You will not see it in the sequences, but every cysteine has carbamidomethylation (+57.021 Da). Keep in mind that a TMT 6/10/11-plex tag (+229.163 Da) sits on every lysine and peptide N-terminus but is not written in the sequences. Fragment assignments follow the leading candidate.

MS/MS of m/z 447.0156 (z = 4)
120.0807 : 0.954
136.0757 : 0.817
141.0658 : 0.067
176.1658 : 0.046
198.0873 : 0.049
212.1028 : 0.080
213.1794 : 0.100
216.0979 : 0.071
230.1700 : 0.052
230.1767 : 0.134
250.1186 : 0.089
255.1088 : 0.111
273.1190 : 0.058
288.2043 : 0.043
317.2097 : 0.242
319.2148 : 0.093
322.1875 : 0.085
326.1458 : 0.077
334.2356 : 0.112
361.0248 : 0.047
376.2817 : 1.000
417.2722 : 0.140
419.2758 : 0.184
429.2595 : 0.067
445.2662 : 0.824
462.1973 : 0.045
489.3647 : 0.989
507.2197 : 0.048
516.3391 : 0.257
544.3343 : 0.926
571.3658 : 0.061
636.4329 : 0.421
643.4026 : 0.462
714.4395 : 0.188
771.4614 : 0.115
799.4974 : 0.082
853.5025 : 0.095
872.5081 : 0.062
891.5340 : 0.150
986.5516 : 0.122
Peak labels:
376.28,y1
489.36,y2
120.08,imm(F)
544.33,b3
445.27,b2
136.08,imm(Y)
643.40,b4
636.43,y3
516.34,a3
714.44,b5
417.27,a2
986.55,b8
771.46,b6
255.11,int GTN-H2O
799.50,y4
216.10,int TN
872.51,b7
273.12,int GTN
230.17,intact tag
198.09,int TN-H2O
Peptide matches:
1. SQVVAGTNYFIK (prob. 90%)
PTMs: only the fixed ones | Elemental formula: C77[13C]8H135N17[15N]2O22 | Monoisotopic mass: 1784.0238 Da | Precursor mass error: +5.3 ppm | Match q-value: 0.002 | From protein: Cystatin-B (CSTB, P04080) | Residues: 45-56 | Species: Homo sapiens | Neutral mass: 1784.033 Da | Residues the ladder does not order: S1-Q2

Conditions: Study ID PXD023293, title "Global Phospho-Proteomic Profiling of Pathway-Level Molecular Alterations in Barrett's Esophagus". The sample is from Homo sapiens. Recorded for this sample: material: esophageal biopsy; multiplexed: Barrett's esophagus, paired adjacent normal and non-Barrett's control biopsies. Proteins were digested with trypsin. For these measurements the instrument was Q Exactive HF-X. These are deconvoluted peaks, so an ion of higher charge, the precursor included, can appear at its 1+ m/z.